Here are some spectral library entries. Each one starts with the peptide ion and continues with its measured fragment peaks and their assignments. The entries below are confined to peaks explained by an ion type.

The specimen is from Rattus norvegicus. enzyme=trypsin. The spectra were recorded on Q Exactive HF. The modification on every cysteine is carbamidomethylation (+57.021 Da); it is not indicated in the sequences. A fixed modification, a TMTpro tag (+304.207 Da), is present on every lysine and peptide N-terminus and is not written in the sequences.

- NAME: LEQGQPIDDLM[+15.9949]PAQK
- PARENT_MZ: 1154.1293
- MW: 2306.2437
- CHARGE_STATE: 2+
| Peak m/z | int | Ion |
| :-: | :-: | :-: |
| 305.214 | 115 | whole tag |
| 390.303 | 71 | a1 |
| 418.298 | 210 | b1 |
| 441.198 | 50 | internal PIDD |
| 451.320 | 284 | y1 |
| 519.346 | 31 | a2 |
| 547.341 | 207 | b2 |
| 562.352 | 38 | y2-NH3 |
| 579.378 | 169 | y2 |
| 647.405 | 45 | a3 |
| 650.415 | 42 | y3 |
| 675.399 | 213 | b3 |
| 732.421 | 169 | b4 |
| 747.468 | 1000 | y4 |
| 830.505 | 194 | y5-CH4SO |
| 832.485 | 216 | a5 |
| 860.479 | 882 | b5 |
| 894.503 | 72 | y5 |
| 943.589 | 136 | y6-CH4SO |
| 957.532 | 34 | b6 |
| 1007.589 | 61 | y6 |
| 1042.621 | 42 | a7 |
| 1058.617 | 127 | y7-CH4SO |
| 1070.616 | 136 | b7 |
| 1173.643 | 94 | y8-CH4SO |
| 1185.643 | 185 | b8 |
| 1237.641 | 51 | y8 |
| 1300.671 | 257 | b9 |
| 1383.780 | 292 | y10-CH4SO |
| 1385.761 | 40 | a10 |
| 1413.754 | 183 | b10 |
| 1496.792 | 145 | b11-CH4SO |
| 1560.791 | 97 | b11 |
| 1568.861 | 42 | y12-CH4SO |
Probability correct: 0.99